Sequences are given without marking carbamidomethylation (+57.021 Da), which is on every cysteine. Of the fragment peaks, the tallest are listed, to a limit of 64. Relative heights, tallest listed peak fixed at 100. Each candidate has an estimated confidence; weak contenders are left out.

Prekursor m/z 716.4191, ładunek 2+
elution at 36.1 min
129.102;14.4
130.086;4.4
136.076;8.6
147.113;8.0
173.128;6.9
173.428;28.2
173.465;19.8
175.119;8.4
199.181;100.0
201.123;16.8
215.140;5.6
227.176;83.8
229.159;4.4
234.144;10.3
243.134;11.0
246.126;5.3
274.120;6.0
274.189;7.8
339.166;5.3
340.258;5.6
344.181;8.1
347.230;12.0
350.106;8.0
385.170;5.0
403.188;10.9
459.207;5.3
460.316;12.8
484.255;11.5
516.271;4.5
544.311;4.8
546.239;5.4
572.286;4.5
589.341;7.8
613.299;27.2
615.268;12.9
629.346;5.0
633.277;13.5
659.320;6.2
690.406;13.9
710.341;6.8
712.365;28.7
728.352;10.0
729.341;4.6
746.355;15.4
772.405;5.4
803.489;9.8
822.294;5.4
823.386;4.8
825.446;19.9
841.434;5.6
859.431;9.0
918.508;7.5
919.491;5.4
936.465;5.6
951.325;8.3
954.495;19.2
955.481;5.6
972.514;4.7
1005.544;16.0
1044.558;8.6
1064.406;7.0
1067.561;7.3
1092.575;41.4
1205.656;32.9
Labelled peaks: 147.11: y1; 234.14: y2; 347.23: y3; 460.32: y4; 690.41: y6; 803.49: y7; 918.51: y8; 1005.54: y9; 1092.58: y10; 1205.66: y11; 227.18: b2; 340.26: b3; 629.35: b6; 972.51: b9; 129.10: y1-H2O; 130.09: y1-NH3; 199.18: a2; 173.13: int. LS-CO; 201.12: int. LS; 215.14: int. IT; 243.13: int. EI; 344.18: int. ITE; 459.21: int. DITE
Candidates:
1) ILLSSDITEILSK	99%
Molecular formula: C64H114N14O22 | Theoretical neutral mass: 1430.8232 Da | Share of listed intensity explained: 52% | Bonds covered: 10 of 12 | Protein's organism: Fusobacterium nucleatum

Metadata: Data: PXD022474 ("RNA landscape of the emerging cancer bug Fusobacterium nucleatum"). Species of origin: Fusobacterium nucleatum subsp. nucleatum ATCC 23726. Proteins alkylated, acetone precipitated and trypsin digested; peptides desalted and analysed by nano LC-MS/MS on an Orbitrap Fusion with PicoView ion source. Sample conditions: strain: ATCC 23726. The sample was digested using trypsin. The fragmentation method was HCD, and the measurements were made on Orbitrap Fusion.